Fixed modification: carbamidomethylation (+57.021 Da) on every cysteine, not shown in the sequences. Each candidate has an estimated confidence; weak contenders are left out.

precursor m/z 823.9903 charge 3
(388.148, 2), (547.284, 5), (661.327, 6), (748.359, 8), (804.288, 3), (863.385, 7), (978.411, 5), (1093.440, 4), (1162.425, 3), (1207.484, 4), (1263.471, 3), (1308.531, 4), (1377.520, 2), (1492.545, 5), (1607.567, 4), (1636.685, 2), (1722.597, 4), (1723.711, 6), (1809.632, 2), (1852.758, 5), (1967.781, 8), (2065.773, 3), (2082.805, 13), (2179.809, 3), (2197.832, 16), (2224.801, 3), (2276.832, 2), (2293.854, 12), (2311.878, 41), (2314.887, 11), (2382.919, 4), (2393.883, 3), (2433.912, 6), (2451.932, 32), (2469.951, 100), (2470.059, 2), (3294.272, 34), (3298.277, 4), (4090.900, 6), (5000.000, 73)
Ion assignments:
  547.284 y5
  661.327 y6
  748.359 y7
  863.385 y8
  978.411 y9
  1093.440 y10
  1207.484 y11
  1308.531 y12
  1636.685 y15
  1723.711 y16
  1852.758 y17
  1967.781 y18
  2082.805 y19
  2197.832 y20
  2311.878 y21
  2382.919 y22
  388.148 b4
  1162.425 b11
  1263.471 b12
  1377.520 b13
  1492.545 b14
  1607.567 b15
  804.288 b15++
  1722.597 b16
  1809.632 b17
  2224.801 b21
  2065.773 y19-NH3
  2179.809 y20-H2O
  2293.854 y21-H2O
  2469.951 precursor
Possible identities:
- SANDDDESRGDTNDDDSNSVDAR - 0.99
Molecular formula: C90H140N32O50
Calculated mass: 2468.9396 Da
Mass error: +3.8 ppm
Share of listed intensity explained: 62%
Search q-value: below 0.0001
Stretches of unproven order: R9-D11, S19-D21, A22-R23

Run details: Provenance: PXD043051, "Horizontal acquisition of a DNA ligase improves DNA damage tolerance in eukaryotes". The specimen is from Adineta vaga. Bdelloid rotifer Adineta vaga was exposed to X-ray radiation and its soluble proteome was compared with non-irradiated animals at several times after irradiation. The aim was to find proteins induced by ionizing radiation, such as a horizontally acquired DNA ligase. The sample: material: whole animal soluble protein extract. Peptides were produced with trypsin as the protease. The mass spectrometer was timsTOF Pro.